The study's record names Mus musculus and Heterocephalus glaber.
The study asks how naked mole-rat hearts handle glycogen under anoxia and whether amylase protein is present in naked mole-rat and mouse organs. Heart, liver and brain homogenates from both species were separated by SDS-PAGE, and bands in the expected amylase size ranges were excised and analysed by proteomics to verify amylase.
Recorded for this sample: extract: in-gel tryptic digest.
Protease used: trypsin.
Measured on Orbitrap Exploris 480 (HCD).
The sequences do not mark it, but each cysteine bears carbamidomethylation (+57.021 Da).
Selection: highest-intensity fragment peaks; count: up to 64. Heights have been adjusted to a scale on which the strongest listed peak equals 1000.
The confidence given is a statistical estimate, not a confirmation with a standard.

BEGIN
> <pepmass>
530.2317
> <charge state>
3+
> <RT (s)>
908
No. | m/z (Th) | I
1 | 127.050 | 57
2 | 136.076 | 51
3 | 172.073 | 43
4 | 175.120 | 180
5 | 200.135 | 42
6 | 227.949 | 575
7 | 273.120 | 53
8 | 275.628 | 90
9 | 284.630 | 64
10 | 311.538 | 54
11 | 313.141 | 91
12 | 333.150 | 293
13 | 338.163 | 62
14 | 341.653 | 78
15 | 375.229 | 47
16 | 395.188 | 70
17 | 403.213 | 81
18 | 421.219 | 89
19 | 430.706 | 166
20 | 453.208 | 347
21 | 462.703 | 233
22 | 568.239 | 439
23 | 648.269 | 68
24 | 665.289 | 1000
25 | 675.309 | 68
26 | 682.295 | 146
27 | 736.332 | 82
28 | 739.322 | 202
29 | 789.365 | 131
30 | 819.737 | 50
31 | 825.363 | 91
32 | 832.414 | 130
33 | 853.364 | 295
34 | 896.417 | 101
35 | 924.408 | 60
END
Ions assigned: 175.120 y1 +R, 453.208 y3 +YD, 568.239 y4 +D, 665.289 y5 +P, 333.150 y5^2, 736.332 y6 +A, 421.219 b3 +RYT, 284.630 b4^2 +M(+15.99), 313.141 b5^2 +G, 682.295 b6 +G, 341.653 b6^2, 739.322 b7 +G, 853.364 b8 +N, 924.408 b9 +A, 462.703 b9^2, 273.120 y2-NH3, 648.269 y5-NH3, 403.213 b3-H2O, 275.628 b4-H2O^2, 789.365 b8-CH4SO, 825.363 a8, 172.073 internal GN, 136.076 imm. Y
Top hit: RYTM(+15.99)GGGNAPDYDR
Est. probability: 0.99
Modifications: oxidation on M4 | Calculated monoisotopic mass: 1587.6736 Da | Precursor error: -0.2 ppm | Explained intensity: 75% | Cleavages seen: 10 of 13 | Protein match: Glutathione S-transferase (LOC101705794, A0AAX6PK27) | Stretches of unproven order: R1-T3, Y12-D13